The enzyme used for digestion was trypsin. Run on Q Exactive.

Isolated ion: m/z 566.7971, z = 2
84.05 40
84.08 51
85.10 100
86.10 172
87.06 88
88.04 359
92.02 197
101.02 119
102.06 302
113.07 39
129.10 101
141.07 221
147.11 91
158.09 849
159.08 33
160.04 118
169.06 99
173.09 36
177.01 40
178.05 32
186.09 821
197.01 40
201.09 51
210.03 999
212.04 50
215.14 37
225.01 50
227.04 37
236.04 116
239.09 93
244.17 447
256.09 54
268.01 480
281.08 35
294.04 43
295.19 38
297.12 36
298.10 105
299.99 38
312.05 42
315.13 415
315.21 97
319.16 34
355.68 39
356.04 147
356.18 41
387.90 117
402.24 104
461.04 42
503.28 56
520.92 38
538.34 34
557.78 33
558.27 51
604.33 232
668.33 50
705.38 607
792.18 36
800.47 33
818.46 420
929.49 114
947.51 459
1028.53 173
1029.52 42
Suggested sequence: NAELTTTSAPK
P(correct): 99%
Other contenders: none found
Formula: C47H81N13O19
Explained intensity: 59%
Bond coverage: 9 of 10
Neutral mass: 1131.580 Da
Residues the ladder does not order: N1-A2
Ions assigned:
147.11 y1
244.17 y2
315.21 y3
402.24 y4
503.28 y5
604.33 y6
705.38 y7
818.46 y8
947.51 y9
186.09 b2
315.13 b3
129.10 y1-H2O
169.06 b2-NH3
297.12 b3-H2O
298.10 b3-NH3
87.06 a1
158.09 a2
141.07 int(SA-H2O)
159.08 int(SA)
173.09 int(AE-CO)
201.09 int(AE)
215.14 int(LT)
84.05 Imm-E-H2O
84.08 Imm-K-NH3
86.10 Imm-L/I
102.06 Imm-E